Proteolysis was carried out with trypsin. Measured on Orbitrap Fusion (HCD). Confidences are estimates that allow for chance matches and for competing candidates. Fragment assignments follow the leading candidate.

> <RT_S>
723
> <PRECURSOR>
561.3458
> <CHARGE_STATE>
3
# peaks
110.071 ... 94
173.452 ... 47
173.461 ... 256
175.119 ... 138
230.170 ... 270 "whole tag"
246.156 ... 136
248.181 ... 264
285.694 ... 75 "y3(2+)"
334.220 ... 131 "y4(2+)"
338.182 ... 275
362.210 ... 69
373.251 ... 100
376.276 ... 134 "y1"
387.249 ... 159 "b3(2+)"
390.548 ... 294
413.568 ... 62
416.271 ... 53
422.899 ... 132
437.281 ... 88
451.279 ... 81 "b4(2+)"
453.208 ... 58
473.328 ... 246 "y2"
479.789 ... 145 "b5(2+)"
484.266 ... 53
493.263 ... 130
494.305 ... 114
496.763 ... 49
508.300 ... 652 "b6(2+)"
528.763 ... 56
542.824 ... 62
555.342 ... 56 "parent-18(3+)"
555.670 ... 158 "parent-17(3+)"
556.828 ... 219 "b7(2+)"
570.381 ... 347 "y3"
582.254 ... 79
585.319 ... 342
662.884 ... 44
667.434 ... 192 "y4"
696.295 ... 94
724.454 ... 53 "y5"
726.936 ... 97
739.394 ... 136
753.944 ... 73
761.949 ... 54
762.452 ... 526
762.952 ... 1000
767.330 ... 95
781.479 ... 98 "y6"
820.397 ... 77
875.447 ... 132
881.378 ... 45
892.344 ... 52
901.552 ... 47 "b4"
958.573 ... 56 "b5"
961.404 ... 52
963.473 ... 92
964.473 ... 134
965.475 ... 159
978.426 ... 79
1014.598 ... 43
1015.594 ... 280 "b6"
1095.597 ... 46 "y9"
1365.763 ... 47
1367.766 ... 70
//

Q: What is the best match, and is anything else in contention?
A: (+229.16)-K(+229.16)GEQGGPPPK(+229.16) - 0.99